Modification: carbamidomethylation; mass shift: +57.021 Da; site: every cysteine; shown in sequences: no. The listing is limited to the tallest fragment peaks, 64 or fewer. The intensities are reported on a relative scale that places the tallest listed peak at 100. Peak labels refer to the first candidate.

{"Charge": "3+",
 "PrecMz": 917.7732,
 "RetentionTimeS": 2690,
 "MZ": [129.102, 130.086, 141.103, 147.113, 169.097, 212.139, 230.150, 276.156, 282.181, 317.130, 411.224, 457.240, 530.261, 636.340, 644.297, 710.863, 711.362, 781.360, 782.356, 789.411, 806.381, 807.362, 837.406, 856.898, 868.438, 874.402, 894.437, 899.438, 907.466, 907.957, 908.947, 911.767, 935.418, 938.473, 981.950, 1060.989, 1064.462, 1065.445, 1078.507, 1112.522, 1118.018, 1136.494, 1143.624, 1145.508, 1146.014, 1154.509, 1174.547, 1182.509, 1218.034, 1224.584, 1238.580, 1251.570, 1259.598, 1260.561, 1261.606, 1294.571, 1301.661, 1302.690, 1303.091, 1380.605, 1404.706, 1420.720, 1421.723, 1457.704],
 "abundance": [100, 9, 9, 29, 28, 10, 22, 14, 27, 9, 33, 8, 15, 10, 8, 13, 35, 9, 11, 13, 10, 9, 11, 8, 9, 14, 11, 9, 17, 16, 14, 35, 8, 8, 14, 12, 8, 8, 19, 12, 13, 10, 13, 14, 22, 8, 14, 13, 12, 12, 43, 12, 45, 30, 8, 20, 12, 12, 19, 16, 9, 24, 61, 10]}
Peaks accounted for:
y1-H2O 129.102
y1-NH3 130.086
y1 147.113
y2 276.156
y10(2+) 636.340
b7 789.411
y14(2+) 837.406
precursor-H2O(3+) 911.767
y17(2+) 981.950
b19(2+) 1060.989
b10 1078.507
b20(2+) 1118.018
y9 1143.624
b21(2+) 1174.547
b22(2+) 1238.580
b12 1294.571
b23(2+) 1303.091
Candidates, best first:
- MRAMSLVSSDSEGEQNELRNLQEK: 90%
Monoisotopic mass: 2750.2963 Da; Precursor error: +0.5 ppm; Backbone bonds with an ion: 10 of 23; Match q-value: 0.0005; Order not shown by the fragments: M1-V7, S8-D10, S11-E12, G13-E14, N16-R19

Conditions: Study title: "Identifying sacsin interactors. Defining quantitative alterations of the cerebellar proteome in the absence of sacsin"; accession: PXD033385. The study covers Homo sapiens and Mus musculus. Experimental condition: strain: C57BL/6; material: cerebellum; genotype: wild type; extract: whole tissue lysate (8 M urea); method: Orbitrap Exploris 480. The enzyme used for digestion was trypsin. The peptide ions were fragmented by HCD.